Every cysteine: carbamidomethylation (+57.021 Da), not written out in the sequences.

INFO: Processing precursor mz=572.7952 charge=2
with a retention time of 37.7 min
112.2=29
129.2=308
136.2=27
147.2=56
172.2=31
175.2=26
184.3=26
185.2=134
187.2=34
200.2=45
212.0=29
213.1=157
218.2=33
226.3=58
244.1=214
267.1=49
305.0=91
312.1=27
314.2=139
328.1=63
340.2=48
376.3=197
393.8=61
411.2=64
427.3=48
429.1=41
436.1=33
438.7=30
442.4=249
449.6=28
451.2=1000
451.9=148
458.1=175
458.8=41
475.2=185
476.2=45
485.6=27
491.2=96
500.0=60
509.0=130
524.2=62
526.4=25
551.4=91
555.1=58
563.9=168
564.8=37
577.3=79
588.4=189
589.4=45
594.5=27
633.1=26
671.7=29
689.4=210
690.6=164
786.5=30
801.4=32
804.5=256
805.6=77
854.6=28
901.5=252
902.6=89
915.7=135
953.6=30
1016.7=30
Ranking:
1. GADPDTLVASAK | 99%
Modified residues: none | Formula: C48H81N13O19 | Share of listed intensity explained: 59% | Bonds covered: 9 of 11 | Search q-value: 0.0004 | Source protein: 2-isopropylmalate synthase (leuA, A0A2N9AQT8)
Assigned peaks:
* 129.2 = b2 or y1-H2O
* 147.2 = y1
* 200.2 = y2-H2O
* 218.2 = y2
* 244.1 = b3
* 376.3 = y4
* 442.4 = y9-H2O^2+
* 451.2 = y9^2+
* 475.2 = y5
* 476.2 = y5 isotope
* 509.0 = y10^2+
* 563.9 = prec-H2O^2+
* 588.4 = y6
* 589.4 = y6 isotope
* 689.4 = y7
* 786.5 = y8-H2O
* 804.5 = y8
* 805.6 = y8 isotope
* 901.5 = y9
* 902.6 = y9 isotope

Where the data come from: The biological source of the sample is Methylorubrum extorquens PA1. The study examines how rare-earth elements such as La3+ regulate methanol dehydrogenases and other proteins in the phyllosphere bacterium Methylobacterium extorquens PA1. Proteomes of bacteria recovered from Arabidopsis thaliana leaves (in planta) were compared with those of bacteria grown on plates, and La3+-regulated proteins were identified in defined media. Recorded for this sample: strain: PA1; material: bacterial cells. The proteins had been digested by trypsin. Mass spectrometer Orbitrap Fusion, fragmentation HCD. Fragment m/z values are accurate only to about 0.5.